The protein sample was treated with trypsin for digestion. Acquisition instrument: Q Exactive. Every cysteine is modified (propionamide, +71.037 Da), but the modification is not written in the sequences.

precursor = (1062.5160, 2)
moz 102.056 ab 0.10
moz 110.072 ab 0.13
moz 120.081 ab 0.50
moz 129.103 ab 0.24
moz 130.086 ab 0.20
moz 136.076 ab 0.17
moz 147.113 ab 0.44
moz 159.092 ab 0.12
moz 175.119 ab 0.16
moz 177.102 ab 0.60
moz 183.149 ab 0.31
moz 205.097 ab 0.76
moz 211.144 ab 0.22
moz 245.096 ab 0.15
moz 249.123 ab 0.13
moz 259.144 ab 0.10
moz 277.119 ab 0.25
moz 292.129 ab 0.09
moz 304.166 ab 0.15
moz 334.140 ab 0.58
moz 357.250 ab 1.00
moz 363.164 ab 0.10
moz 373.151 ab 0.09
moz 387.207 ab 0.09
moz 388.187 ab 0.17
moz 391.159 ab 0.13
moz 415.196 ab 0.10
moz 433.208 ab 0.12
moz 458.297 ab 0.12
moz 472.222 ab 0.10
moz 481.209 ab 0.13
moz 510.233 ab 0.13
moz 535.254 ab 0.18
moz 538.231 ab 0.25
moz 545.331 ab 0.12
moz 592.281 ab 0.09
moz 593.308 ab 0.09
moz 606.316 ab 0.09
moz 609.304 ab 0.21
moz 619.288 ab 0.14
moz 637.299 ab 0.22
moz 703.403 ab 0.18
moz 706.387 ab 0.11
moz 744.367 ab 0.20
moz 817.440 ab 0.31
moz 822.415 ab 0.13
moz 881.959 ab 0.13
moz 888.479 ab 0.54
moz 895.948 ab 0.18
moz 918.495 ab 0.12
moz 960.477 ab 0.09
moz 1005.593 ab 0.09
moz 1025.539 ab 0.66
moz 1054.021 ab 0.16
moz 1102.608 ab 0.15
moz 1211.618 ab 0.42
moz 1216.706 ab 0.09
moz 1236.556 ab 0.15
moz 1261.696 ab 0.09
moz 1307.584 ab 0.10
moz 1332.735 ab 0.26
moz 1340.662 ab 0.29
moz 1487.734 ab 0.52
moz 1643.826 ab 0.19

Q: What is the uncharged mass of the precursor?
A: From (m/z − 1.00728) × 2 we get 2123.017 Da.

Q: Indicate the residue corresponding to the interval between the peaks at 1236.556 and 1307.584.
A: The gap comes to 71.028. The residue that fits is alanine (A), residue mass 71.037.

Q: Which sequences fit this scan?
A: GFEFGVFEWHANGTSTPIK - confident

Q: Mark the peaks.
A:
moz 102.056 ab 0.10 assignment immonium E
moz 110.072 ab 0.13 assignment immonium H
moz 120.081 ab 0.50 assignment immonium F
moz 129.103 ab 0.24 assignment y(1)-H2O
moz 130.086 ab 0.20 assignment y(1)-NH3
moz 136.076 ab 0.17 assignment ?
moz 147.113 ab 0.44 assignment y(1)
moz 159.092 ab 0.12 assignment immonium W
moz 175.119 ab 0.16 assignment ?
moz 177.102 ab 0.60 assignment a(2)
moz 183.149 ab 0.31 assignment int(PI-CO)
moz 205.097 ab 0.76 assignment b(2)
moz 211.144 ab 0.22 assignment int(PI)
moz 245.096 ab 0.15 assignment ?
moz 249.123 ab 0.13 assignment int(FE-CO)
moz 259.144 ab 0.10 assignment ?
moz 277.119 ab 0.25 assignment int(FE)
moz 292.129 ab 0.09 assignment ?
moz 304.166 ab 0.15 assignment int(FGV)
moz 334.140 ab 0.58 assignment b(3)
moz 357.250 ab 1.00 assignment y(3)
moz 363.164 ab 0.10 assignment ?
moz 373.151 ab 0.09 assignment ?
moz 387.207 ab 0.09 assignment ?
moz 388.187 ab 0.17 assignment ?
moz 391.159 ab 0.13 assignment ?
moz 415.196 ab 0.10 assignment ?
moz 433.208 ab 0.12 assignment int(EFGV)
moz 458.297 ab 0.12 assignment y(4)
moz 472.222 ab 0.10 assignment ?
moz 481.209 ab 0.13 assignment b(4)
moz 510.233 ab 0.13 assignment a(5)
moz 535.254 ab 0.18 assignment ?
moz 538.231 ab 0.25 assignment b(5)
moz 545.331 ab 0.12 assignment y(5)
moz 592.281 ab 0.09 assignment ?
moz 593.308 ab 0.09 assignment ?
moz 606.316 ab 0.09 assignment y(11)²⁺
moz 609.304 ab 0.21 assignment a(6)
moz 619.288 ab 0.14 assignment b(6)-H2O
moz 637.299 ab 0.22 assignment b(6)
moz 703.403 ab 0.18 assignment y(7)
moz 706.387 ab 0.11 assignment ?
moz 744.367 ab 0.20 assignment y(13)²⁺
moz 817.440 ab 0.31 assignment y(8)
moz 822.415 ab 0.13 assignment y(15)²⁺
moz 881.959 ab 0.13 assignment ?
moz 888.479 ab 0.54 assignment y(9)
moz 895.948 ab 0.18 assignment y(16)²⁺
moz 918.495 ab 0.12 assignment ?
moz 960.477 ab 0.09 assignment y(17)²⁺
moz 1005.593 ab 0.09 assignment ?
moz 1025.539 ab 0.66 assignment y(10)
moz 1054.021 ab 0.16 assignment ?
moz 1102.608 ab 0.15 assignment ?
moz 1211.618 ab 0.42 assignment y(11)
moz 1216.706 ab 0.09 assignment ?
moz 1236.556 ab 0.15 assignment b(10)
moz 1261.696 ab 0.09 assignment ?
moz 1307.584 ab 0.10 assignment b(11)
moz 1332.735 ab 0.26 assignment ?
moz 1340.662 ab 0.29 assignment y(12)
moz 1487.734 ab 0.52 assignment y(13)
moz 1643.826 ab 0.19 assignment y(15)
Further peaks fit a co-eluting peptide: QYAPM[Oxidation]SVAQQSLVLFAAER/2 at m/z 1063.04, with y(1) 175.119 | b(2) 292.129 | b(3) 363.164 | y(5) 593.308 | y(6) 706.387 | y(11) 1261.696 | y(12) 1332.735